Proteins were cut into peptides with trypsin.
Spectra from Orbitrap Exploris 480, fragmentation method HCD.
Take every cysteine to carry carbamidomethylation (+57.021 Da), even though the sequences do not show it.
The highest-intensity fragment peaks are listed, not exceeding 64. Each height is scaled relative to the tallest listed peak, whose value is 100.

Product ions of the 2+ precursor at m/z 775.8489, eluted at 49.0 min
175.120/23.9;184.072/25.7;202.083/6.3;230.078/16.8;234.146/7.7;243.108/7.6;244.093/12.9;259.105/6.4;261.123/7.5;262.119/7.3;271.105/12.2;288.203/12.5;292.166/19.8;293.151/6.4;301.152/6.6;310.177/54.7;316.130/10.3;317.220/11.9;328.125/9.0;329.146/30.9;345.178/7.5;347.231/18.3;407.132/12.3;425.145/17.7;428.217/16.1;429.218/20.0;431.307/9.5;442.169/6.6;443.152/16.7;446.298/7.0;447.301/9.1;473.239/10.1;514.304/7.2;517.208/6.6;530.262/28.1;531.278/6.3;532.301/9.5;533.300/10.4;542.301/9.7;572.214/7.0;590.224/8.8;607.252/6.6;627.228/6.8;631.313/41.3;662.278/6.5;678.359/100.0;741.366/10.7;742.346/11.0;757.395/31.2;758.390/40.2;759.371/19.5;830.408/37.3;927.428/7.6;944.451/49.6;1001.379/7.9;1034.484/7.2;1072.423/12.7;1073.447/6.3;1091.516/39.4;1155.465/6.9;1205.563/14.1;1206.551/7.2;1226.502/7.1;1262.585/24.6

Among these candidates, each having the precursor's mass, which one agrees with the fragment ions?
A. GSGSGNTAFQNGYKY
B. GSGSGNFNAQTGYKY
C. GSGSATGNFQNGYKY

B, which is GSGSGNFNAQTGYKY.

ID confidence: 99%
Peak identities:
- y2, 310.18
- y3, 473.24
- y4, 530.26
- y5, 631.31
- y6, 759.37
- y7, 830.41
- y8, 944.45
- y9, 1091.52
- y10, 1205.56
- y11, 1262.59
- b3, 202.08
- b7, 607.25
- y2-H2O, 292.17
- y2-NH3, 293.15
- y6-H2O, 741.37
- y6-NH3, 742.35
- y8-NH3, 927.43
- b3-H2O, 184.07
- b4-H2O, 271.11
- b5-H2O, 328.13
- b6-H2O, 442.17
- b6-NH3, 443.15
- b7-NH3, 590.22
- int SGN, 259.11
- int NF, 262.12
- int AQT, 301.15